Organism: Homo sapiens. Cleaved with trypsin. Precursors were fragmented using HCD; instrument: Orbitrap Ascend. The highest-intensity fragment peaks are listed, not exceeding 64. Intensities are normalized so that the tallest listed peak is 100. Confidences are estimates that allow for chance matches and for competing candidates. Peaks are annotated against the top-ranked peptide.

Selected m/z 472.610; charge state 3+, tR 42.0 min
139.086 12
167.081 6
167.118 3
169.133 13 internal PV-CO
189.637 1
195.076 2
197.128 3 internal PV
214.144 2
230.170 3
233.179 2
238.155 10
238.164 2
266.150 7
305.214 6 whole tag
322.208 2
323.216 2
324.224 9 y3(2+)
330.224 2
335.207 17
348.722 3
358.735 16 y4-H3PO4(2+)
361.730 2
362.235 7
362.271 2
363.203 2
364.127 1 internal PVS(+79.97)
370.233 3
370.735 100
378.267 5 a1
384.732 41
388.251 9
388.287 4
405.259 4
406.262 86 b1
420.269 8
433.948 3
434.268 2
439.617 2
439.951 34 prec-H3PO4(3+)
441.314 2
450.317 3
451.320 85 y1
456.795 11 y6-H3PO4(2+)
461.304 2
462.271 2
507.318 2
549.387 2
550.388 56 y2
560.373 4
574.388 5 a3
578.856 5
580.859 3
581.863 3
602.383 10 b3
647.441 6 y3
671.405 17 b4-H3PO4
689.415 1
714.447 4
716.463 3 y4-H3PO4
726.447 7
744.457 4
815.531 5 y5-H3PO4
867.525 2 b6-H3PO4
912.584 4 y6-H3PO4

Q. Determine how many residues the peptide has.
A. 7 residues long.

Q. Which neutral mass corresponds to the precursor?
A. 1414.808 Da = 3 × (m/z − 1.00728).

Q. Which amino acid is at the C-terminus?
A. Lysine (K).

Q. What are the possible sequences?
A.
- (+304.21)-TPVS(+79.97)PVK(+304.21) 99%

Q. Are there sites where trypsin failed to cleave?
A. Missed sites: 0.

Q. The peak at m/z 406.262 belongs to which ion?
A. Peak at m/z 406.262, assigned b1: the first residue (T), charge 1+.

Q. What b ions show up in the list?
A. b1 and b3.